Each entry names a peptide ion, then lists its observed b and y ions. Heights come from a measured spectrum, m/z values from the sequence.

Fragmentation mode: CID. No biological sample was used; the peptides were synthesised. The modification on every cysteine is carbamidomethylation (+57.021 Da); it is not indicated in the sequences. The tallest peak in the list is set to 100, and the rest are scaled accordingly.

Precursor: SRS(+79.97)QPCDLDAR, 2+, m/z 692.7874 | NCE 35
244.140 / 9 (b2)
246.156 / 100 (y2)
295.151 / 2 (y5 2+)
361.183 / 6 (y3)
375.166 / 2 (y6 2+)
411.139 / 9 (b3)
423.692 / 3 (y7 2+)
456.158 / 3 (b7 2+)
474.267 / 44 (y4)
487.722 / 2 (y8 2+)
512.700 / 2 (b8 2+)
539.197 / 6 (b4)
570.213 / 8 (b9 2+)
571.221 / 7 (y9 2+)
589.294 / 12 (y5)
605.732 / 7 (b10 2+)
636.250 / 3 (b5)
649.271 / 8 (y10 2+)
749.325 / 3 (y6)
796.281 / 3 (b6)
846.377 / 65 (y7)
911.308 / 37 (b7)
974.436 / 15 (y8)
1024.392 / 8 (b8)
1139.419 / 89 (b9)
1141.434 / 4 (y9)
1210.456 / 5 (b10)

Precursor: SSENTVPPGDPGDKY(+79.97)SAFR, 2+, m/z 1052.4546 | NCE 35
519.205 / 2 (b5)
560.745 / 4 (y9 2+)
618.273 / 5 (b6)
646.769 / 2 (y11 2+)
695.295 / 15 (y12 2+)
743.822 / 65 (y13 2+)
793.356 / 3 (y14 2+)
843.880 / 1 (y15 2+)
851.381 / 12 (y6)
900.901 / 3 (y16 2+)
966.408 / 3 (y7)
984.427 / 9 (b10)
1008.939 / 1 (y18 2+)
1023.430 / 2 (y8)
1120.482 / 100 (y9)
1138.501 / 4 (b12)
1235.509 / 2 (y10)
1253.528 / 2 (b13)
1292.531 / 10 (y11)
1389.583 / 8 (y12)
1486.636 / 42 (y13)

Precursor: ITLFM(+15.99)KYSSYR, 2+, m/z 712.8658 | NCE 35
215.139 / 3 (b2)
328.223 / 5 (b3)
338.182 / 25 (y2)
402.206 / 3 (y6 2+)
425.214 / 19 (y3)
457.246 / 5 (b7 2+)
475.292 / 17 (b4)
500.762 / 9 (b8 2+)
512.246 / 56 (y4)
544.278 / 5 (b9 2+)
549.258 / 56 (y8 2+)
605.800 / 92 (y9 2+)
622.327 / 11 (b5)
625.810 / 5 (b10 2+)
656.324 / 77 (y10 2+)
675.310 / 100 (y5)
750.422 / 11 (b6)
803.405 / 61 (y6)
913.485 / 19 (b7)
950.440 / 53 (y7)
1000.517 / 11 (b8)
1097.508 / 44 (y8)
1210.593 / 19 (y9)
1250.613 / 9 (b10)

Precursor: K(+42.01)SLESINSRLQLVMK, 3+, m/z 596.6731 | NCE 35
258.145 / 9 (b2)
278.153 / 4 (y2)
294.155 / 1 (b5 2+)
371.229 / 6 (b3)
377.222 / 1 (y3)
407.719 / 1 (b7 2+)
444.278 / 1 (y7 2+)
487.794 / 3 (y8 2+)
490.306 / 2 (y4)
500.271 / 4 (b4)
529.285 / 2 (b9 2+)
544.816 / 6 (y9 2+)
585.828 / 2 (b10 2+)
587.304 / 16 (b5)
644.874 / 30 (y11 2+)
649.857 / 3 (b11 2+)
700.388 / 3 (b6)
706.399 / 7 (b12 2+)
709.395 / 44 (y12 2+)
755.933 / 6 (b13 2+)
765.937 / 100 (y13 2+)
809.453 / 51 (y14 2+)
814.430 / 21 (b7)
821.453 / 4 (b14 2+)
974.582 / 4 (y8)

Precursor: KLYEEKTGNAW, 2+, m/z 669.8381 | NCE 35
205.097 / 5 (y1)
242.186 / 10 (b2)
276.134 / 10 (y2)
405.250 / 16 (b3)
447.199 / 2 (y4)
475.253 / 2 (b8 2+)
532.275 / 7 (b9 2+)
534.292 / 19 (b4)
548.246 / 11 (y5)
549.249 / 5 (y9 2+)
567.793 / 24 (b10 2+)
605.791 / 2 (y10 2+)
663.335 / 1 (b5)
676.341 / 18 (y6)
791.430 / 21 (b6)
805.384 / 44 (y7)
892.477 / 6 (b7)
934.427 / 35 (y8)
949.499 / 6 (b8)
1063.542 / 11 (b9)
1097.490 / 100 (y9)
1134.579 / 11 (b10)
1210.574 / 53 (y10)

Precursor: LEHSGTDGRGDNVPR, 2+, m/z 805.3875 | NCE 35
272.172 / 8 (y2)
371.240 / 2 (y3)
380.193 / 4 (b3)
435.731 / 8 (y8 2+)
467.225 / 5 (b4)
485.283 / 94 (y4)
524.246 / 2 (b5)
572.279 / 3 (y11 2+)
600.310 / 1 (y5)
615.795 / 6 (y12 2+)
620.271 / 2 (b12 2+)
625.294 / 2 (b6)
657.331 / 11 (y6)
669.805 / 2 (b13 2+)
684.324 / 98 (y13 2+)
718.332 / 3 (b14 2+)
740.321 / 63 (b7)
748.845 / 5 (y14 2+)
797.342 / 36 (b8)
870.454 / 73 (y8)
953.444 / 5 (b9)
985.481 / 1 (y9)
1010.465 / 2 (b10)
1125.492 / 100 (b11)
1143.550 / 1 (y11)
1230.582 / 1 (y12)
1239.535 / 3 (b12)
1338.603 / 12 (b13)
1435.656 / 3 (b14)

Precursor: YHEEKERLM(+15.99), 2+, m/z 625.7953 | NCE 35
279.137 / 4 (y2)
301.130 / 100 (b2)
430.172 / 49 (b3)
435.238 / 18 (y3)
475.734 / 2 (y7 2+)
486.730 / 8 (b7 2+)
543.272 / 29 (b8 2+)
544.264 / 80 (y8 2+)
559.215 / 20 (b4)
564.281 / 24 (y4)
687.310 / 8 (b5)
692.376 / 31 (y5)
816.352 / 4 (b6)
821.419 / 47 (y6)
950.461 / 100 (y7)
972.453 / 6 (b7)
1085.537 / 4 (b8)

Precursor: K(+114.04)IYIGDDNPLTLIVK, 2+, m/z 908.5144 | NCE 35
356.229 / 19 (b2)
359.265 / 5 (y3)
392.271 / 2 (y7 2+)
472.349 / 7 (y4)
517.251 / 1 (b8 2+)
519.293 / 36 (b3)
564.319 / 2 (y10 2+)
573.397 / 7 (y5)
632.377 / 52 (b4)
649.372 / 2 (y12 2+)
672.843 / 4 (b11 2+)
686.481 / 3 (y6)
689.398 / 9 (b5)
729.385 / 5 (b12 2+)
730.903 / 4 (y13 2+)
783.534 / 15 (y7)
785.927 / 6 (b13 2+)
787.445 / 5 (y14 2+)
804.425 / 11 (b6)
835.462 / 6 (b14 2+)
897.577 / 11 (y8)
919.452 / 4 (b7)
1012.604 / 15 (y9)
1033.495 / 11 (b8)
1127.631 / 14 (y10)
1130.548 / 1 (b9)
1184.652 / 100 (y11)
1243.632 / 5 (b10)
1297.736 / 54 (y12)
1344.679 / 6 (b11)
1457.763 / 10 (b12)
1460.800 / 72 (y13)
1570.848 / 6 (b13)
1573.884 / 4 (y14)
1669.916 / 3 (b14)

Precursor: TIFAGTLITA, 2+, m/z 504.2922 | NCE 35
191.103 / 31 (y2)
215.139 / 12 (b2)
304.187 / 6 (y3)
417.271 / 100 (y4)
433.245 / 31 (b4)
490.266 / 19 (b5)
518.318 / 6 (y5)
575.340 / 6 (y6)
591.314 / 44 (b6)
704.398 / 12 (b7)
793.445 / 12 (y8)
817.482 / 44 (b8)
918.529 / 12 (b9)

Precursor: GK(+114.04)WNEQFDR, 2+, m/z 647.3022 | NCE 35
283.140 / 7 (y4 2+)
290.146 / 13 (y2)
300.167 / 25 (b2)
300.648 / 6 (b4 2+)
429.199 / 29 (b6 2+)
437.214 / 29 (y3)
486.246 / 28 (b3)
497.723 / 2 (y7 2+)
565.273 / 34 (y4)
600.289 / 8 (b4)
618.791 / 32 (y8 2+)
694.315 / 24 (y5)
729.331 / 12 (b5)
808.358 / 49 (y6)
857.390 / 11 (b6)
994.438 / 100 (y7)
1004.458 / 8 (b7)
1119.485 / 8 (b8)